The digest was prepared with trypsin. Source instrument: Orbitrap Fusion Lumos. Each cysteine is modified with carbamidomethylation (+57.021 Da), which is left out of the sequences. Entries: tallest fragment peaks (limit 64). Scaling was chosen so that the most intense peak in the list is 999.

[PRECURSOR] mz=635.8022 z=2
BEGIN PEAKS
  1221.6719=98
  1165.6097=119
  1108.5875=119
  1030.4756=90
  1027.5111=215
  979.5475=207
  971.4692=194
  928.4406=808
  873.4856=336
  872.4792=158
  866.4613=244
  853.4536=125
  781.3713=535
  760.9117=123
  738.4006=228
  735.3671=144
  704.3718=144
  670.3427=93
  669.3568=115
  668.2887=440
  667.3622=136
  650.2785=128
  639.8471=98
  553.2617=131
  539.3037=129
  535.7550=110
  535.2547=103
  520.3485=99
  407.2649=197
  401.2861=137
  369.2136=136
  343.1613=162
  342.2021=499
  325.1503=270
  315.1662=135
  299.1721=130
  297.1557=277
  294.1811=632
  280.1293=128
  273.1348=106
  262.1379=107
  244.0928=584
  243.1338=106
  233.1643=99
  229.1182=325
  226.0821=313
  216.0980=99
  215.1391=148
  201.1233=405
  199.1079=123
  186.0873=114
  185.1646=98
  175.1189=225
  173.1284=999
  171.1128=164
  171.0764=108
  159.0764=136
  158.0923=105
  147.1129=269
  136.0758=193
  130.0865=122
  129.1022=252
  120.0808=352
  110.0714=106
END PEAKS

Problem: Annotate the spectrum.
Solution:
mz,ion
120.08,imm(F)
129.10,y1-H2O+
130.09,y1-NH3+
136.08,imm(Y)
147.11,y1+
216.10,a2+
226.08,b2-H2O+
244.09,b2+
262.14,y2+
315.17,a3+
325.15,b3-H2O+
343.16,b3+
535.25,y4-H2O+
553.26,y4+
650.28,y5-H2O+
668.29,y5+
781.37,y6+
928.44,y7+
1027.51,y8+

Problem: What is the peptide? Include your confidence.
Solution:
1) ENVFLS[+27.9949]YQDK, probability 90%

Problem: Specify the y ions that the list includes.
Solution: y1, y2, y4, y5, y6, y7 and y8.